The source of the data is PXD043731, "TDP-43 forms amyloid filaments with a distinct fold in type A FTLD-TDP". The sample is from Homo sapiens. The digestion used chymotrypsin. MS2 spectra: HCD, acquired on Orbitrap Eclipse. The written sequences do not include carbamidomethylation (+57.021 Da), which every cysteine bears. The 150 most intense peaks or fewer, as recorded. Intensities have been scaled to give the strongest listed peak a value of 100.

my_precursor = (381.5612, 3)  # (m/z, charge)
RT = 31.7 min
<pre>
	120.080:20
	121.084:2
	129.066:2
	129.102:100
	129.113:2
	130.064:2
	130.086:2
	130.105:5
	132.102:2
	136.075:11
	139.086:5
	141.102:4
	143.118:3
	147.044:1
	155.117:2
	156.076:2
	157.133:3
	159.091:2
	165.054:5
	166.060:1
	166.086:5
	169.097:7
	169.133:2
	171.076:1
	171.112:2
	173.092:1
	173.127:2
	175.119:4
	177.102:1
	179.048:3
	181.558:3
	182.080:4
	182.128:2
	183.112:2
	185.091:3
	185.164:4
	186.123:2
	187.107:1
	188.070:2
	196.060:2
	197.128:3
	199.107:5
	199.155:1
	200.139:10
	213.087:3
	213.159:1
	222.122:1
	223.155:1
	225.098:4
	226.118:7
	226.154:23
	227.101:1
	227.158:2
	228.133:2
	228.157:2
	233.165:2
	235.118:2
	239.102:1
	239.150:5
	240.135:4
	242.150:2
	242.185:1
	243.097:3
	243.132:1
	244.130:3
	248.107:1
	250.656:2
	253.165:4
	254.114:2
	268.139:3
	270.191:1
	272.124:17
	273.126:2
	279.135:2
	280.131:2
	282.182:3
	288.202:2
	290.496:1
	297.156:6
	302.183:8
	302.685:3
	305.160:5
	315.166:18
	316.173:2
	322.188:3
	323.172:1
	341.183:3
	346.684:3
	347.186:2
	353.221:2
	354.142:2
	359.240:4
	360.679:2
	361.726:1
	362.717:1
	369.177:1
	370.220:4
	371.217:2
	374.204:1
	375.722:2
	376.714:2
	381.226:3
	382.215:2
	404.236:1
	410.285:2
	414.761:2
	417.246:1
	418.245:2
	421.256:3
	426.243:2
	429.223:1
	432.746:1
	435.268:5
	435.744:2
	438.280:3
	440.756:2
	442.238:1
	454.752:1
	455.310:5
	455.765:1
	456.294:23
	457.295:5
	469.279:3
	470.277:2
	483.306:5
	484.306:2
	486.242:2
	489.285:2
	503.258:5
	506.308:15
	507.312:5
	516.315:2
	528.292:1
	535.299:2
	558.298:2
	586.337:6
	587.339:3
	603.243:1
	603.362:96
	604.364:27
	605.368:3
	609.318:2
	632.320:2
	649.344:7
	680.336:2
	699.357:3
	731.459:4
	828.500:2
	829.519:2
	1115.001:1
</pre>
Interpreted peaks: 166.086 y1; 322.188 y2; 435.268 y3; 506.308 y4; 603.362 y5; 302.183 y5++; 731.459 y6; 828.500 y7; 414.761 y7++; 200.139 b2; 315.166 b3; 305.160 y2-NH3; 418.245 y3-NH3; 489.285 y4-NH3; 586.337 y5-NH3; 182.128 b2-H2O; 183.112 b2-NH3; 297.156 b3-H2O; 282.182 PAI internal; 341.183 KDP internal; 438.280 PAIR internal; 469.279 KDPK internal; 120.080 imm(F); 129.113 imm(R); 121.084 imm(F) isotope; 302.685 y5++ isotope; 316.173 b3 isotope; 507.312 y4 isotope; 587.339 y5-NH3 isotope; 604.364 y5 isotope; 605.368 y5 2nd isotope
Match: AKDPKPAIRF [98%]
Molecular formula: C53H87N15O13
Theoretical neutral mass: 1141.6608 Da
Precursor mass error: +0.9 ppm
Cleavages seen: 8 of 9
Source protein: Nondiscriminating glutamyl-tRNA synthetase EARS2, mitochondrial (EARS2, Q5JPH6)
Location: 180-189
Measured neutral mass: 1141.662 Da